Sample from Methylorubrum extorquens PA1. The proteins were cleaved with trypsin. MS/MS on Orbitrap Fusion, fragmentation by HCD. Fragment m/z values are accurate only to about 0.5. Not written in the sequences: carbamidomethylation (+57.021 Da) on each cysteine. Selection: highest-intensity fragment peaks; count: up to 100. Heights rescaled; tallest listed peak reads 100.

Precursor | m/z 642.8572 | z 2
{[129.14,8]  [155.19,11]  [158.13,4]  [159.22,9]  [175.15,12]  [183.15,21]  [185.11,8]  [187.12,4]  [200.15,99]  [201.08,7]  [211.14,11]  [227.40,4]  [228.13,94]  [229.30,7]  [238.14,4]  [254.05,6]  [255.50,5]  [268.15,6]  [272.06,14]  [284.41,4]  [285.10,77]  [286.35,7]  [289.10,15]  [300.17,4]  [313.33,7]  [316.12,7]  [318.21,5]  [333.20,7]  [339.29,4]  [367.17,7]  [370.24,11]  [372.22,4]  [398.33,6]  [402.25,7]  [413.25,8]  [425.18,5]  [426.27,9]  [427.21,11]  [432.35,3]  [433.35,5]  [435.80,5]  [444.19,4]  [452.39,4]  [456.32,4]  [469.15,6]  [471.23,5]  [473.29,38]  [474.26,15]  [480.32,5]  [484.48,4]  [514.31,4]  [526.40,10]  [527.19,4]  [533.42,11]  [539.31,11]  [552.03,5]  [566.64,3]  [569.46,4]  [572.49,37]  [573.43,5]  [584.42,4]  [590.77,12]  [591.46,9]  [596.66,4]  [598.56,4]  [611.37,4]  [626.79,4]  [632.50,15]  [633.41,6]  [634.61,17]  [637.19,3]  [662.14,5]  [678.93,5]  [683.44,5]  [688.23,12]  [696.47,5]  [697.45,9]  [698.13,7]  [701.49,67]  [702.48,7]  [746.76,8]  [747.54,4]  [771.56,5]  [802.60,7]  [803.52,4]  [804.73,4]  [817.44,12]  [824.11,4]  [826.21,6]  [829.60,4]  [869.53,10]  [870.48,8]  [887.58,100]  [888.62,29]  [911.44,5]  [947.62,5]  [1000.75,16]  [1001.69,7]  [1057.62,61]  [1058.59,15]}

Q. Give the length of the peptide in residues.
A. Residues: 11.

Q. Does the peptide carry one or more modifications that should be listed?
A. No, none to report.

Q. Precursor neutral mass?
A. From (m/z − 1.00728) × 2 we get 1283.700 Da.

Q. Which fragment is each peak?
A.
y1	175.15
y2	289.10
y3	402.25
y4	473.29
y5	572.49
y6	701.49
y7	887.58
y8	1000.75
y9	1057.62
b2	228.13
b3	285.10
b4	398.33
b5	584.42
y1-NH3	158.13
y2-NH3	272.06
y4-NH3	456.32
y6-H2O	683.44
y7-H2O	869.53
b2-NH3	211.14
b3-NH3	268.15
b6-NH3	696.47
a2	200.15
a4	370.24
imm W	159.22
y4 M+1	474.26
y5 M+1	573.43
y6 M+1	702.48
y7 M+1	888.62
y8 M+1	1001.69
y9 M+1	1058.59

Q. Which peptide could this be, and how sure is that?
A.
* NLGLWEVAINR [almost certain, 99%]

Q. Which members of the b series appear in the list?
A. b2, b3, b4 and b5.

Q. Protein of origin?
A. DegQ family serine endoprotease (KEC54_12565, A0A1P8QUM7), residues 467 to 477; number of other genes with the same peptide: 1.